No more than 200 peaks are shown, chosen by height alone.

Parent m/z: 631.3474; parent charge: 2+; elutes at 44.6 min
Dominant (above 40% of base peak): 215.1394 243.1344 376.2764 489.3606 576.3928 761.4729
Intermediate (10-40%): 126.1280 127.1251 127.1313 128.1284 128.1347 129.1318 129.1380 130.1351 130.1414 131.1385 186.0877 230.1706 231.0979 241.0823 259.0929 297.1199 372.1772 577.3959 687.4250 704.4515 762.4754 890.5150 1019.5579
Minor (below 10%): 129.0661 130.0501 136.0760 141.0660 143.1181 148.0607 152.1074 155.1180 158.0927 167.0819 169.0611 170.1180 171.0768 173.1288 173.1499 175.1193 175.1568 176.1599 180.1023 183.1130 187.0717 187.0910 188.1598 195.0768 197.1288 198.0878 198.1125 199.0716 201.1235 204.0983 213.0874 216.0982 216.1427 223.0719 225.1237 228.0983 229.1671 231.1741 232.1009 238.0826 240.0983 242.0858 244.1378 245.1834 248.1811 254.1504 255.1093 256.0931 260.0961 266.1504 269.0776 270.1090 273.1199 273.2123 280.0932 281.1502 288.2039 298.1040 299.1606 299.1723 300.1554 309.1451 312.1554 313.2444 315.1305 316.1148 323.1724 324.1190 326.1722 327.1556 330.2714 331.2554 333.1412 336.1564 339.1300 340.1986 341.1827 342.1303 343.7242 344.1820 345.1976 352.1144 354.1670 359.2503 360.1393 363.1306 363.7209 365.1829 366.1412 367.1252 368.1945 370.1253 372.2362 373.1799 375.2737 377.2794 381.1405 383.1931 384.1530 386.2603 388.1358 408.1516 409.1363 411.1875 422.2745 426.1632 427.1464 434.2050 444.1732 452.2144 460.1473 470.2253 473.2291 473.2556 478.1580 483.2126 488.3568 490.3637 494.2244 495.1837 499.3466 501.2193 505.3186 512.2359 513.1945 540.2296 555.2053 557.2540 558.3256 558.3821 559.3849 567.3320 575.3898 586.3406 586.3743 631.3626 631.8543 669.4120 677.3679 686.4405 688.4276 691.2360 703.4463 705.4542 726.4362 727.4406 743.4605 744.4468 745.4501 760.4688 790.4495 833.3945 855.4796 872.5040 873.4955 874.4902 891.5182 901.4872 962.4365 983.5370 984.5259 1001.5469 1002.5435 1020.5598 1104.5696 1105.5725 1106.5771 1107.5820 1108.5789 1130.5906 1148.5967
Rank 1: LEEEGQSLK[TMT6plex]
Estimated confidence: near certain
Chemical formula: C51[13C]4H93N12[15N]O20
Calculated mass: 1260.6764 Da
Precursor mass error: +3.0 ppm
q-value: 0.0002
Measured neutral mass: 1260.680 Da
Order not fixed by the main ion series: none
Peak identities: tag reporter = 126.1280 | tag reporter = 127.1251 | tag reporter = 127.1313 | tag reporter = 128.1284 | tag reporter = 128.1347 | tag reporter = 129.1318 | tag reporter = 129.1380 | tag reporter = 130.1351 | tag reporter = 130.1414 | tag reporter = 131.1385 | internal-GQ-CO = 158.0927 | internal-EG-H2O = 169.0611 | internal-SL-CO = 173.1288 | internal-SL-H2O = 183.1130 | internal-GQ = 186.0877 | internal-EG = 187.0717 | internal-GQ isotope = 187.0910 | internal-QS-H2O = 198.0878 | internal-SL = 201.1235 | a2 = 215.1394 | internal-QS = 216.0982 | a2 isotope = 216.1427 | b2-H2O = 225.1237 | whole tag = 230.1706 | internal-EE-CO = 231.0979 | whole tag isotope = 231.1741 | internal-EE-CO isotope = 232.1009 | internal-EE-H2O = 241.0823 | internal-EE-H2O isotope = 242.0858 | b2 = 243.1344 | b2 isotope = 244.1378 | internal-GQS-H2O = 255.1093 | internal-EE = 259.0929 | internal-EE isotope = 260.0961 | internal-GQS = 273.1199 | internal-EGQ-H2O = 297.1199 | internal-EEG-H2O = 298.1040 | internal-EGQ = 315.1305 | internal-EEG = 316.1148 | y4-H2O²⁺ = 343.7242 | a3 = 344.1820 | b3-H2O = 354.1670 | y1-NH3 = 359.2503 | internal-EEE-H2O = 370.1253 | b3 = 372.1772 | y5-H2O²⁺ = 372.2362 | b3 isotope = 373.1799 | y1 = 376.2764 | y1 isotope = 377.2794 | internal-EEE = 388.1358 | internal-EEGQ = 444.1732 | b4-H2O = 483.2126 | y2 = 489.3606 | y2 isotope = 490.3637 | b4 = 501.2193 | b5-H2O = 540.2296 | y3-H2O = 558.3821 | y3-H2O isotope = 559.3849 | y3 = 576.3928 | y3 isotope = 577.3959 | y4-H2O = 686.4405 | y4-NH3 = 687.4250 | y4-NH3 isotope = 688.4276 | y4 = 704.4515 | y4 isotope = 705.4542 | y5-H2O = 743.4605 | y5-NH3 = 744.4468 | y5-NH3 isotope = 745.4501 | y5 = 761.4729 | y5 isotope = 762.4754 | y6-H2O = 872.5040 | y6-NH3 = 873.4955 | y6 = 890.5150 | y6 isotope = 891.5182 | y7-H2O = 1001.5469 | y7-H2O isotope = 1002.5435 | y7 = 1019.5579 | y7 isotope = 1020.5598 | y8-H2O = 1130.5906 | y8 = 1148.5967

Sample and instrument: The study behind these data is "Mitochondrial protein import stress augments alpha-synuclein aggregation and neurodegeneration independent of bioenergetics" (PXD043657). Species: Mus musculus. Protein digestion was performed with trypsin. Note that the instrument was Orbitrap Fusion Lumos.